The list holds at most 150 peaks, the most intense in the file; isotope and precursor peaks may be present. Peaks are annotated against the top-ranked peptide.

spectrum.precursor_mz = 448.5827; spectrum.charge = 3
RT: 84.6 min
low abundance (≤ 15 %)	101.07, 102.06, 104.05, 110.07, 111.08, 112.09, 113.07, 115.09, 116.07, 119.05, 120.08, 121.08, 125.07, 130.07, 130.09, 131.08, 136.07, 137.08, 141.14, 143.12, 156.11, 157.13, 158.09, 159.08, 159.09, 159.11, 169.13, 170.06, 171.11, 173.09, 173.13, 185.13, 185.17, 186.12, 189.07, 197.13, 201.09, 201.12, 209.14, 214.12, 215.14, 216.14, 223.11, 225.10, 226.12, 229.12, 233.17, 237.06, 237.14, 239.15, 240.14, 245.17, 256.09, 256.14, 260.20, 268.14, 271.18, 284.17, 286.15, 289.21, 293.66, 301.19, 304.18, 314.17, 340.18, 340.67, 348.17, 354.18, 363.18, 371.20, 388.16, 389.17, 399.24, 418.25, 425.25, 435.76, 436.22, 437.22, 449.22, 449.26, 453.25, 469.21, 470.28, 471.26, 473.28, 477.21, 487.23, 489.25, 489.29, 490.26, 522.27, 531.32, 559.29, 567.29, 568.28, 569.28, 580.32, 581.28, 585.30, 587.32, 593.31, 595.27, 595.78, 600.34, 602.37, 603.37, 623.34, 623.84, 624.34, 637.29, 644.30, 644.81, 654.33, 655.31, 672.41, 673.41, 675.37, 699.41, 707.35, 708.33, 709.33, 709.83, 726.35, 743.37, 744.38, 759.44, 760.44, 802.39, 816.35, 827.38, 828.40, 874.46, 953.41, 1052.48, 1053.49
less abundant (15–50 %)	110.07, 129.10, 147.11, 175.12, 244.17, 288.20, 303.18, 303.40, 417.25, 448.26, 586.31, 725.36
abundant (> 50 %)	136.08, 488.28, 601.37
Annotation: 175.12 = y_1+; 288.20 = y_2+; 417.25 = y_3+; 488.28 = y_4+; 601.37 = y_5+; 301.19 = y_5++; 672.41 = y_6+; 759.44 = y_7+; 874.46 = y_8+; 371.20 = b_3+; 470.28 = b_4+; 585.30 = b_5+; 743.37 = b_7+; 158.09 = y_1-NH3+; 271.18 = y_2-NH3+; 399.24 = y_3-H2O+; 471.26 = y_4-NH3+; 239.15 = b_2-H2O+; 240.14 = b_2-NH3+; 120.08 = b_2-H2O++; 354.18 = b_3-NH3+; 453.25 = b_4-NH3+; 567.29 = b_5-H2O+; 568.28 = b_5-NH3+; 654.33 = b_6-H2O+; 655.31 = b_6-NH3+; 725.36 = b_7-H2O+; 726.35 = b_7-NH3+; 363.18 = b_7-H2O++; 101.07 = a_1+; 131.08 = SA-CO internal; 157.13 = AL-CO internal; 159.08 = SA internal; 173.09 = AE-CO internal; 185.13 = AL internal; 186.12 = NV-CO internal; 201.09 = AE internal; 214.12 = NV internal; 314.17 = LAE internal; 102.06 = E immonium; 112.09 = R-NH3 immonium; 289.21 = y_2+ M+1; 418.25 = y_3+ M+1; 569.28 = b_5-NH3+ M+1; 602.37 = y_5+ M+1; 603.37 = y_5+ M+2; 673.41 = y_6+ M+1; 744.38 = b_7+ M+1; 760.44 = y_7+ M+1
Candidate: QKNVDSALAELR [99%]
PTMs: none
Monoisotopic mass: 1342.7205 Da
Protein: Dehydrogenase/reductase 4 (Dhrs4, Q9VRJ4)
Protein's organism: Drosophila melanogaster
Neutral mass: 1342.726 Da
Residues whose order the peaks leave open: Q1-N3
Likely interfering peptide: YSHVEEAHVHVEAYPWQR, 5+, precursor 448.22. Ions: 303.18 = y_2+; 388.16 = b_3+; 487.23 = b_4+; 586.31 = y_4+; 816.35 = b_7+; 953.41 = b_8+; 1052.48 = b_9+

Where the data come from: Material from Drosophila melanogaster was analysed. Digestion: trypsin. Dissociation method: HCD.